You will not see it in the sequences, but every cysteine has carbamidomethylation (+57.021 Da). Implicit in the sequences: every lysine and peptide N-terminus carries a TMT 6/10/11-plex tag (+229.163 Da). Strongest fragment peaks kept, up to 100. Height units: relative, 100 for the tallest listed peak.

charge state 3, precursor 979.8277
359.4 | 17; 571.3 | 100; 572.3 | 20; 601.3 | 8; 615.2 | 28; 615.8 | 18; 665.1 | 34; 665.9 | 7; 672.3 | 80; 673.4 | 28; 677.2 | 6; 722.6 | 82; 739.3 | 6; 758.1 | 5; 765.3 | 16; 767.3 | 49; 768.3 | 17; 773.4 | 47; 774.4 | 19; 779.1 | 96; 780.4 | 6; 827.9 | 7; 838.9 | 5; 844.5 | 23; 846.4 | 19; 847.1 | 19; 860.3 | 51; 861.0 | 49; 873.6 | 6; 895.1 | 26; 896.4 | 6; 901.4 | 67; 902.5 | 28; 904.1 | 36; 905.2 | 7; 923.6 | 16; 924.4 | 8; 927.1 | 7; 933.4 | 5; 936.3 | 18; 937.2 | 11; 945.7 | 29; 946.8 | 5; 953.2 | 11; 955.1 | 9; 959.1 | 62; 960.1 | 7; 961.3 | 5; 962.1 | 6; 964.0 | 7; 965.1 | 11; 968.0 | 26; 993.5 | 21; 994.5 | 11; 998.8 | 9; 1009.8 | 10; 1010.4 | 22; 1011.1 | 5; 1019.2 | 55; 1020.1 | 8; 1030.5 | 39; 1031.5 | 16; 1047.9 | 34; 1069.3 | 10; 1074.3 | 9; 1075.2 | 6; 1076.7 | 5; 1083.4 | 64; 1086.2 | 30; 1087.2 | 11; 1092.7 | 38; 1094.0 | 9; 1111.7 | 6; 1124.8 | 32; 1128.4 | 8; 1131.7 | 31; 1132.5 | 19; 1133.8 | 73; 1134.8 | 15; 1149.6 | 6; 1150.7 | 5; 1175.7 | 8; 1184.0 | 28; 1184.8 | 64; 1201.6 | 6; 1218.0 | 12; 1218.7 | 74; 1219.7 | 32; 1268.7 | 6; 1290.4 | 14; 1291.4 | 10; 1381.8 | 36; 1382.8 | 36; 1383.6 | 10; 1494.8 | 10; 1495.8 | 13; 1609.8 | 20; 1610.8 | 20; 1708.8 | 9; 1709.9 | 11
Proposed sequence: EPDPVPEVHVDLYSTEGATPATLDR, probability 0.99
Formula: C126[13C]4H202N31[15N]O45; Theoretical neutral mass: 2936.4606 Da; Precursor mass error: +0.2 ppm; Explained intensity: 71%; Bond coverage: 17 of 24; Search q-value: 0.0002; Taxon: Paratrimastix pyriformis; Observed mass: 2936.461 Da; Residues whose order the peaks leave open: P2-D3, P4-V5, P6-E7, P20-A21, T22-R25
Labelled peaks: b3 at 571.3 | b12++ at 779.1 | b11++ at 722.6 | y6 at 672.3 | y12 at 1218.7 | b19++ at 1133.8 | y9 at 901.4 | b18++ at 1083.4 | b16++ at 1019.2 | b13++ at 860.3 | b5 at 767.3 | y7 at 773.4 | y10 at 1030.5 | b8 at 1092.7 | b14++ at 904.1 | y13 at 1381.8 | b10++ at 665.1 | b17++ at 1047.9 | b19-H2O++ at 1124.8 | y12 isotope at 1219.7 | y11 at 1131.7 | y20++ at 1086.2 | b15-H2O++ at 945.7 | y22++ at 1184.0 | y9 isotope at 902.5 | b9++ at 615.2 | y6 isotope at 673.4 | b14-H2O++ at 895.1 | y8 at 844.5 | b7 at 993.5 | y15 isotope at 1610.8 | b3 isotope at 572.3 | y15 at 1609.8 | y11 isotope at 1132.5 | y7 isotope at 774.4 | b1 at 359.4 | b5 isotope at 768.3 | y10 isotope at 1031.5 | y17++ at 923.6 | y24++ at 1290.4 | b21++ at 1218.0 | b7 isotope at 994.5 | y16 isotope at 1709.9 | y14 at 1494.8 | y16 at 1708.8 | y18-H2O++ at 964.0

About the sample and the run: Source species: Paratrimastix pyriformis. Sample conditions: material: cells; tmt channels: differential centrifugation subcellular fractions (LOPIT). The digest was prepared with trypsin. The instrument was Orbitrap Fusion, and the fragmentation method was CID. MS2 resolution: low (0.5 m/z tolerance).